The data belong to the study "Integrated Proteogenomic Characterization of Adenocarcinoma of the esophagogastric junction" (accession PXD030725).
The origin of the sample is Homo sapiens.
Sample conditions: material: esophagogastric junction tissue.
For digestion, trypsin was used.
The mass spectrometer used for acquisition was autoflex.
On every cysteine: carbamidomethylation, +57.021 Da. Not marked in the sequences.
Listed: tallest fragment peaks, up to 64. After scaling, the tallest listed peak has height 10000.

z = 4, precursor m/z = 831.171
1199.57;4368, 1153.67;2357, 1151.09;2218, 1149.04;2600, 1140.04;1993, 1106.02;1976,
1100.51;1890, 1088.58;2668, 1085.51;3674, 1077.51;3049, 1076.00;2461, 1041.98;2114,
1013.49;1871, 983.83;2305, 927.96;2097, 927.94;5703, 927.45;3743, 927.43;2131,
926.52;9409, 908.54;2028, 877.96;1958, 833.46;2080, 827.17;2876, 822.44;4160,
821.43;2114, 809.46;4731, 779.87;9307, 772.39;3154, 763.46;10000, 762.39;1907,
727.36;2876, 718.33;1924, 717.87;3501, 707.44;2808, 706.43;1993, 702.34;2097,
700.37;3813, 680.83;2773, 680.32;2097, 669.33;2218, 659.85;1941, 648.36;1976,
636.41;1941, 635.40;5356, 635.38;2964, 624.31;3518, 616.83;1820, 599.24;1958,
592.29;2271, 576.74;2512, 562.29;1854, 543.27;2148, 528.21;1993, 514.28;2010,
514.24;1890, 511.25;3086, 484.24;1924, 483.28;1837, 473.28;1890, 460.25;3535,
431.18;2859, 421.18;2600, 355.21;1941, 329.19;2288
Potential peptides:
1. FERPQYAEILADHPDAPMSQVYGAPHLLR | 90%
Mods: none; Theoretical neutral mass: 3320.6401 Da; Protein match: Mortality factor 4-like protein 1 (MORF4L1, Q9UBU8); Location: 276-304; Taxon: Homo sapiens; Observed mass: 3320.655 Da; Residues whose order the peaks leave open: F1-E8, I9-A11, D12-A16, P17-Q20, P25-R29
Peak labels:
internal ADHP: 421.18
b_8 2+: 511.25
y_5: 635.40
b_11 2+: 659.85
y_6: 706.43
y_7: 763.46
y_8: 926.52
b_16 2+: 927.45
b_16 2+ 13C: 927.94
b_19-H2O 2+: 1076.00
b_20-H2O 2+: 1140.04
b_20 2+: 1149.04
y_21 2+: 1151.09